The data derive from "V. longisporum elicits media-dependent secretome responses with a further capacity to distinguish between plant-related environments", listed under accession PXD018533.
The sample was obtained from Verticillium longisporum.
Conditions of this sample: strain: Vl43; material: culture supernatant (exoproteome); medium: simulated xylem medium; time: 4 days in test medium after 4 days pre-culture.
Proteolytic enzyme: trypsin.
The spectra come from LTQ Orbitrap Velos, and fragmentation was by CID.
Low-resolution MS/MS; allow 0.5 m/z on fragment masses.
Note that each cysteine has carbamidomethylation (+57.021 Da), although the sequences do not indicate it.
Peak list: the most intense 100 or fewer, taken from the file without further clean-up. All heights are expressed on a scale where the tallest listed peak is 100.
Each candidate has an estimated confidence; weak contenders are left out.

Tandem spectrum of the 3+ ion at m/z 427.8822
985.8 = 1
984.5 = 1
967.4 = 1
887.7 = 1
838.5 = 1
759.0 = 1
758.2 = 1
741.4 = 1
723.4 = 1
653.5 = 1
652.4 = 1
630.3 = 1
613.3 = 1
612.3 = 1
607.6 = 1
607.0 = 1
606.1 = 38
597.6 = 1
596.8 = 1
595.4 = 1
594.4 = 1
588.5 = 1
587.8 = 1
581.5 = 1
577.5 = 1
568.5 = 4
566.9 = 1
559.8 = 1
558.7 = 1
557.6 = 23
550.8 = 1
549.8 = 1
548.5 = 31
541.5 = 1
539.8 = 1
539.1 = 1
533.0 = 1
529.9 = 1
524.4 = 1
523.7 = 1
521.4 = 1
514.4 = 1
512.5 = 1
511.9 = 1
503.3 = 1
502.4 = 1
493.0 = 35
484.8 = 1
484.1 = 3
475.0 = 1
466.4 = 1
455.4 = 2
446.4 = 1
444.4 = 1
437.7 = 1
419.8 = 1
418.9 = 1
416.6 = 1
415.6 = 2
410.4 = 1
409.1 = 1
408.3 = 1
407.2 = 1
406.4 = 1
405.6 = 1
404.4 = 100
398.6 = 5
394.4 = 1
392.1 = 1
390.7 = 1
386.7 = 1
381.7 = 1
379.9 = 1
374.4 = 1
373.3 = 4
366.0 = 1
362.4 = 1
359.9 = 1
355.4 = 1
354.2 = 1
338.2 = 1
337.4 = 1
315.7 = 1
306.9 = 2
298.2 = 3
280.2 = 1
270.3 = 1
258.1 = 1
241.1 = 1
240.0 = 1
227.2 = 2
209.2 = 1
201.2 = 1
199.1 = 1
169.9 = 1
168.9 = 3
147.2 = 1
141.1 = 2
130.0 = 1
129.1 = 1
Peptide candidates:
1) APEPEKQEPEK 99%
Modified residues: none; Backbone bonds with an ion: 5 of 10; Residues the ladder does not order: P4-E8, P9-E10
Peak annotations: y3 at 373.3; y8++ at 493.0; y9++ at 557.6; y10++ at 606.1; y10+++ at 404.4; b3 at 298.2; b8++ at 455.4; b10++ at 568.5; y5-H2O++ at 306.9; y8-H2O++ at 484.1; y9-H2O++ at 548.5; y3 isotope at 374.4